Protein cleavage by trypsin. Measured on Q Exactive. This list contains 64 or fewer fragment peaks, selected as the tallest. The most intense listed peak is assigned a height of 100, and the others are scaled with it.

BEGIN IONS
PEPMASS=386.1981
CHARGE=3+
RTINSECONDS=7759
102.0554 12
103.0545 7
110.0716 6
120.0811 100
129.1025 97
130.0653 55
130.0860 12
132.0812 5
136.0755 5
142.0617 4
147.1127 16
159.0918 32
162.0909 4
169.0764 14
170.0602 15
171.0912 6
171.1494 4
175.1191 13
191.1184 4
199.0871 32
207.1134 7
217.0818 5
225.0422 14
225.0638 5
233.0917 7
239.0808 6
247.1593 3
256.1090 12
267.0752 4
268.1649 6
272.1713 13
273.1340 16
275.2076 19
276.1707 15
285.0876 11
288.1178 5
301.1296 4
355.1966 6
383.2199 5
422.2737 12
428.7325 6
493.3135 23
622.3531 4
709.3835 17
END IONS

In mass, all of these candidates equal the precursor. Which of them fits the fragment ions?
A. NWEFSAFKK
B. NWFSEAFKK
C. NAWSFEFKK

B

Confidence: 99%
Peak identities: F immonium (120.0811); y(1)-H2O (129.1025); W immonium (159.0918); y(4) (493.3135); y(2) (275.2076); y(6) (709.3835); a(2) (273.1340); y(1) (147.1127); FK internal (276.1707); y(1)-NH3 (130.0860); E immonium (102.0554); y(3) (422.2737); y(7)++ (428.7325); y(6)++ (355.1966); SEA internal (288.1178); SE internal (217.0818); y(5) (622.3531); b(2) (301.1296); y(4)++ (247.1593)